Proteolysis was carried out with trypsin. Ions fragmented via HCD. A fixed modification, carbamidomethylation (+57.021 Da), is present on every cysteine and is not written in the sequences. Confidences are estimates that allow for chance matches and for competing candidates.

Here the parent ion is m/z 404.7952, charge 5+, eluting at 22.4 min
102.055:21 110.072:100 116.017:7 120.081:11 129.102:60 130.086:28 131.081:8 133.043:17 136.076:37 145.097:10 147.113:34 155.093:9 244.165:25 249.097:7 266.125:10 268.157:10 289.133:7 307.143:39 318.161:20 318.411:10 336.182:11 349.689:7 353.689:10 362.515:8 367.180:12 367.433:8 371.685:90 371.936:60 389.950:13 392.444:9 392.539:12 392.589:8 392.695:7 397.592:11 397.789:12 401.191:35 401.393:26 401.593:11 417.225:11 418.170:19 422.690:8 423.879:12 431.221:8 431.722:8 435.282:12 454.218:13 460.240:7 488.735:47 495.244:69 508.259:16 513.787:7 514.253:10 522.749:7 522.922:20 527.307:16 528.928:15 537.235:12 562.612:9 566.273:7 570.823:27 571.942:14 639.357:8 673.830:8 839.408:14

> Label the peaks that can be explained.
147.11  y1 +K
307.14  y2 +C
537.24  y4 +TE
454.22  y7^2+ +RVD
522.75  y8^2+ +H
266.13  b2 +HQ
268.16  b4^2+ +LR
349.69  b5^2+ +Y
431.22  b6^2+ +Y
488.74  b7^2+ +D
423.88  b9^3+ +HR
495.24  b11^3+ +VD
528.93  b12^3+ +T
571.94  b13^3+ +E
129.10  y1-H2O
130.09  y1-NH3
289.13  y2-H2O
418.17  y3-H2O
249.10  b2-NH3
401.19  parent-H2O^5+
401.39  parent-NH3^5+
508.26  internal-DHRV
102.06  imm. E
110.07  imm. H
133.04  imm. C(cam)
136.08  imm. Y
401.59  parent-NH3^5+ 13C
431.72  b6^2+ 13C

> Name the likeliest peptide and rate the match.
HQLRYYDHRVDTECK [almost certain]